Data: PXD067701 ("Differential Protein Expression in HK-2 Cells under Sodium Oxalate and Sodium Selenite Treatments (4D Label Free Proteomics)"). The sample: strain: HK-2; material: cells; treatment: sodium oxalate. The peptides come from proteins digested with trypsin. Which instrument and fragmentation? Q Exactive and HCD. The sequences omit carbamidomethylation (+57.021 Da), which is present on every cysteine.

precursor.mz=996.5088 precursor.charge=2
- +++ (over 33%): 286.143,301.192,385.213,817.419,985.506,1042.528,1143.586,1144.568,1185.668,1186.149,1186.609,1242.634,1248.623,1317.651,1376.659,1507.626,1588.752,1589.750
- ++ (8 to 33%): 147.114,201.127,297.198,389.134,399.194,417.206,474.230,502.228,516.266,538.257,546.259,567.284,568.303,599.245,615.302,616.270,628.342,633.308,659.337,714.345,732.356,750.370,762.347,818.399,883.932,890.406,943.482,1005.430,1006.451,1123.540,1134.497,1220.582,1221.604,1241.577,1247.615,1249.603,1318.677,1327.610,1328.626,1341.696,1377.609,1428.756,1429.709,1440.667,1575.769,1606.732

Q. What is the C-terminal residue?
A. Lysine, symbol K.

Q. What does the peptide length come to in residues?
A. Residues: 20.

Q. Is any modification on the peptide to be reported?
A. No modification to report.

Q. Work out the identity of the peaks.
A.
y1+	147.11
b4-H2O+	399.19
b4+	417.21
b5-H2O+	546.26
y6-H2O+	615.30
y6+	633.31
b7-H2O+	732.36
b7+	750.37
y8+	817.42
y10+	985.51
y11+	1042.53
y12+	1143.59
y13+	1242.63
y14+	1341.70
y15+	1428.76

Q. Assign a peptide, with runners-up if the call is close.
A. DSLTFSVVTGPAPSQEAGTK
Probability correct: 90%

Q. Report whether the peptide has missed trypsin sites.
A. Count: 0.

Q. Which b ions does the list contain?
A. b4 and b7.

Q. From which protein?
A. Protein-glutamine gamma-glutamyltransferase 2 (TGM2, P21980), residues 55 to 74.

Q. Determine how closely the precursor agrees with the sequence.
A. Against the calculated m/z of 996.4997, the error is +9.2 ppm.